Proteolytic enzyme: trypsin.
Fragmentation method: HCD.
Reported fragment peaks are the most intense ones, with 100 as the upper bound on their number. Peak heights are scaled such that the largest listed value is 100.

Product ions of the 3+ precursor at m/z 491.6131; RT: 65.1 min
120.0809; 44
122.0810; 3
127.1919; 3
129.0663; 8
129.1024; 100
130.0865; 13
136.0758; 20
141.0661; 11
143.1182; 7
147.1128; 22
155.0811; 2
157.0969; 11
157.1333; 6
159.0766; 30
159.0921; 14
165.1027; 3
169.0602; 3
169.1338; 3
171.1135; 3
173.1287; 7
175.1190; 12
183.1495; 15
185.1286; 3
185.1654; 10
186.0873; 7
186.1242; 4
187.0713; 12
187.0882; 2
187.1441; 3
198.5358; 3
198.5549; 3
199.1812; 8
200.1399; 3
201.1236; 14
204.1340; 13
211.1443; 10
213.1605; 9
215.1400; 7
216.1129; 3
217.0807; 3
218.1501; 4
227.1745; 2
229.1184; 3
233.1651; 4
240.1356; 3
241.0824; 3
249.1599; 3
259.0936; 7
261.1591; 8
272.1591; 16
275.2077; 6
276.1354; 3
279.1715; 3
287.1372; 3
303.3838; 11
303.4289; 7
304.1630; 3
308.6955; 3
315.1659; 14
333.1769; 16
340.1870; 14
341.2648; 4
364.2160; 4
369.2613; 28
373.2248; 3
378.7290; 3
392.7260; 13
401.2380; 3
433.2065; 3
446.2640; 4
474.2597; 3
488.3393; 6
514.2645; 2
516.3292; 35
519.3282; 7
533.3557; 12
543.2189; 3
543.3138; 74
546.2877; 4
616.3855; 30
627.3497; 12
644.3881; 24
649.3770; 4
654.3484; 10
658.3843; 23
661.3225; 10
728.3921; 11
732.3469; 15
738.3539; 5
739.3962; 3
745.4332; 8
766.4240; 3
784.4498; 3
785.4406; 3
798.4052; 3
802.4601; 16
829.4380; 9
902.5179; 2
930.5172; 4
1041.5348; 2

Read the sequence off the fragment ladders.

The precursor at m/z 491.6131 with charge 3+ has a neutral mass of 1471.817 Da.

y ladder, read from the C-terminal end, beginning with water plus a proton (19.018):
y1 147.1128: +128.0950 = K
y2 204.1340: +57.0212 = G
y3 333.1769: +129.0429 = E
y4 446.2640: +113.0871 = L/I
y5 543.3138: +97.0498 = P
y7 728.3921: +185.0783 = perhaps A + N, or G + Q (order unknown)
y8 829.4380: +101.0459 = T
Beyond the last y ion, up to the whole peptide (MH+): 643.39 = a stretch that the mass alone does not identify

The b series is read from the N-terminus and starts from a proton (1.007):
b? 369.2613: +368.2540 = a stretch that the mass alone does not identify
b? 516.3292: +147.0679 = F
b? 644.3881: +128.0589 = Q
b? 745.4332: +101.0451 = T
b? 802.4601: +57.0269 = G
b? 930.5172: +128.0571 = Q

Result: [368.2540]FQTGQPLEGK, incomplete where a mass is shown. Leu and Ile weigh the same, so both are written L.

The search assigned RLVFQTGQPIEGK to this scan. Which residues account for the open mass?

The gap of 368.2540 is RLV, calculated 368.254.
The peptide's calculated mass is 1471.815 Da.

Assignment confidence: near certain, 99%
Peak annotations: 147.1128: y1, 204.1340: y2, 333.1769: y3, 446.2640: y4, 543.3138: y5, 272.1591: y5++, 728.3921: y7, 829.4380: y8, 369.2613: b3, 516.3292: b4, 644.3881: b5, 745.4332: b6, 373.2248: b6++, 802.4601: b7, 930.5172: b8, 129.1024: y1-H2O, 130.0865: y1-NH3, 186.1242: y2-H2O, 315.1659: y3-H2O, 654.3484: y6-NH3, 364.2160: b6-H2O++, 784.4498: b7-H2O, 392.7260: b7-H2O++, 341.2648: a3, 902.5179: a8, 141.0661: int TG-H2O, 159.0766: int TG, 169.0602: int EG-H2O, 183.1495: int PI-CO, 185.1654: int LV-CO, 186.0873: int GQ, 187.0713: int EG, 211.1443: int PI, 213.1605: int LV, 276.1354: int FQ, 287.1372: int QTG, 340.1870: int PIE, 120.0809: imm(F), 187.0882: int GQ isotope
Probably co-isolated: AKQDALIADLEER, charge 3, m/z 491.26; its peaks: 175.1190: y1, 200.1399: b2, 304.1630: y2, 433.2065: y3, 514.2645: b5, 546.2877: y4, 627.3497: b6, 732.3469: y6